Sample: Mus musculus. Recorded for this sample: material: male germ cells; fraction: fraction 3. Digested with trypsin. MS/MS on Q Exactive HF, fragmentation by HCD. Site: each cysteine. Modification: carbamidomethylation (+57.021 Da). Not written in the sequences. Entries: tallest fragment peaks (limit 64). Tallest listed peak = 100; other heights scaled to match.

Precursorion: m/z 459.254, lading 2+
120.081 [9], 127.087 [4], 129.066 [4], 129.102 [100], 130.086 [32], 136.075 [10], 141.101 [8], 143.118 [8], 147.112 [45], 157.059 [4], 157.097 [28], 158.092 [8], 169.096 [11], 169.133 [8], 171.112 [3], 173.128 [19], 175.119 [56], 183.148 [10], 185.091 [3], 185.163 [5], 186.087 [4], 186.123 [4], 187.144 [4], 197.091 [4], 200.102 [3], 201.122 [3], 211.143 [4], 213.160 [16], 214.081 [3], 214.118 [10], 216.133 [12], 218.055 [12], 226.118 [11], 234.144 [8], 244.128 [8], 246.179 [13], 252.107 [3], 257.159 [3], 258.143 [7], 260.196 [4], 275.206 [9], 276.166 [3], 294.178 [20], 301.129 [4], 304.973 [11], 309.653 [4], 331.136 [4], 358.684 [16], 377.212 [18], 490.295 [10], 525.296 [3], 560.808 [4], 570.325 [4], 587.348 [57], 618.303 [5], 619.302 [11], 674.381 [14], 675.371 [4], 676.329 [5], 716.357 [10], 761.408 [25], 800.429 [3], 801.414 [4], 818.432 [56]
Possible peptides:
- VGSSPITTR (0.99)
Modified residues: none; Bonds covered: 8 of 8
Assigned peaks: 129.102 is a2 | 157.097 is b2 | 158.092 is y1-NH3 | 175.119 is y1 | 183.148 is PI-CO internal | 185.091 is SP internal | 211.143 is PI internal | 216.133 is a3 | 226.118 is b3-H2O | 244.128 is b3 | 276.166 is y2 | 294.178 is y5^2 | 377.212 is y3 | 490.295 is y4 | 570.325 is y5-NH3 | 587.348 is y5 | 674.381 is y6 | 761.408 is y7 | 800.429 is y8-H2O | 801.414 is y8-NH3 | 818.432 is y8